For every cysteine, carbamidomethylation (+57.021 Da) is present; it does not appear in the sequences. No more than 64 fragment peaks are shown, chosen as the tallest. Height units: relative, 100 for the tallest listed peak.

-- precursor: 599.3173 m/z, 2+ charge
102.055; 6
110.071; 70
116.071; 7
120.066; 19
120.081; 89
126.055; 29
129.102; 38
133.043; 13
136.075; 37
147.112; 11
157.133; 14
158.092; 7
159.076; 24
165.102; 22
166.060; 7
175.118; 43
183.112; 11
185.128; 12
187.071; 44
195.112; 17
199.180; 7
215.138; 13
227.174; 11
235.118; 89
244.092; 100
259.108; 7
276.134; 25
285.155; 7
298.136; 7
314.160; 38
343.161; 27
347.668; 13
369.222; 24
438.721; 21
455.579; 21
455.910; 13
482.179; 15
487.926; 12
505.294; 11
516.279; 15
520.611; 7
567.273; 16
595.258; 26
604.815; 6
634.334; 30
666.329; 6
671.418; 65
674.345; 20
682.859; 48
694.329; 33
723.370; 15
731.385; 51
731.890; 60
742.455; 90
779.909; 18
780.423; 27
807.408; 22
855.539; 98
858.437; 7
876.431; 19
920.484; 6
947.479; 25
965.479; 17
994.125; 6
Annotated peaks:
- 102.055: y1-H2O
- 110.071: imm. H
- 120.066: y1
- 133.043: a1
- 215.138: y2-H2O
- 298.136: b5++
- 347.668: b6++
- 438.721: b8-H2O++
- 482.179: b4
- 595.258: b5
- 694.329: b6
- 807.408: b7
- 876.431: b8-H2O
- 947.479: b9-H2O
- 965.479: b9
Suggested sequence: CSPHLVLSALT
Confidence: 99%
PTMs: only the fixed ones
Elemental formula: C52H88N14O16S
Mass error: -1.9 ppm
Matched intensity: 19%
Protein's organism: Homo sapiens
Observed mass: 1196.620 Da

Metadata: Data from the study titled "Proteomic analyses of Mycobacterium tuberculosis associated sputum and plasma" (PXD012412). The study's record names Mycobacterium tuberculosis and Homo sapiens. Sample details: extract: FASP tryptic digest. The enzyme used for digestion was trypsin. Acquisition: HCD on Q Exactive.